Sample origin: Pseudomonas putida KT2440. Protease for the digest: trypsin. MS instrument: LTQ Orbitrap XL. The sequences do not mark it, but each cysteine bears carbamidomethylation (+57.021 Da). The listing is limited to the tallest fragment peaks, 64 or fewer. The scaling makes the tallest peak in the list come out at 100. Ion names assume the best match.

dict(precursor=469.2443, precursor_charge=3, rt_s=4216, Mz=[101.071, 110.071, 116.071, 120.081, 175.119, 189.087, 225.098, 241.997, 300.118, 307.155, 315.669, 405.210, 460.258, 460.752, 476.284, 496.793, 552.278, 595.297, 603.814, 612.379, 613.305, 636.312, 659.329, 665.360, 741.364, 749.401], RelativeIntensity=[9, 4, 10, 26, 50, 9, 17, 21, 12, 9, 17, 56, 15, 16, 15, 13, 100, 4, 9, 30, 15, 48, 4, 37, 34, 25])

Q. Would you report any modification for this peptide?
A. No modifications to list.

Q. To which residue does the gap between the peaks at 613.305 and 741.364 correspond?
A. Measured gap 128.059 versus residue mass 128.059: a match to glutamine (Q).

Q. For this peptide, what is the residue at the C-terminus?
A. The residue is arginine (R).

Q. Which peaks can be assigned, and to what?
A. 101.071 immonium Q, 120.081 immonium F, 175.119 y1, 307.155 b5(2+), 405.210 y3, 552.278 y4, 595.297 b5-H2O, 603.814 y9(2+), 613.305 b5, 659.329 y10-NH3(2+), 665.360 y5, 741.364 b6

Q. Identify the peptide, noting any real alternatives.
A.
  AQREQQLFTER, 99%